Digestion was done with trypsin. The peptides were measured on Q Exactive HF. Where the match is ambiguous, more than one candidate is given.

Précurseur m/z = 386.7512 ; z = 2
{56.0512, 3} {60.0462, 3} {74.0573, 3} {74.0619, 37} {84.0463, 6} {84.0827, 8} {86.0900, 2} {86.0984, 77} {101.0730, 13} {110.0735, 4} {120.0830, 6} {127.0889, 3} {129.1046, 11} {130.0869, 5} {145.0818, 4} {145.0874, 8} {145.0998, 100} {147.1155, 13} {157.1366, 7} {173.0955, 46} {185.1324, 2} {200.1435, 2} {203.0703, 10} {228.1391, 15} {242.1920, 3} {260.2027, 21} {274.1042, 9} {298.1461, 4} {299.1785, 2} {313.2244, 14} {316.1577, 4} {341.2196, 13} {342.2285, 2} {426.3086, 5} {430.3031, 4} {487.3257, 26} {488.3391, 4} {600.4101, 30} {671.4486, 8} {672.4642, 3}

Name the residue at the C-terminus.
That is lysine (K).

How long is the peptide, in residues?
8 residues in total.

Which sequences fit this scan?
TALGGILK, probability 99%

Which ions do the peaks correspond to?
| m/z | ion |
|---|---|
| 147.1155 | y(1) |
| 430.3031 | y(4) |
| 487.3257 | y(5) |
| 600.4101 | y(6) |
| 671.4486 | y(7) |
| 173.0955 | b(2) |
| 129.1046 | y(1)-H2O |
| 130.0869 | y(1)-NH3 |
| 145.0998 | a(2) |
| 341.2196 | int(LGGI) |
| 86.0984 | L/I immonium |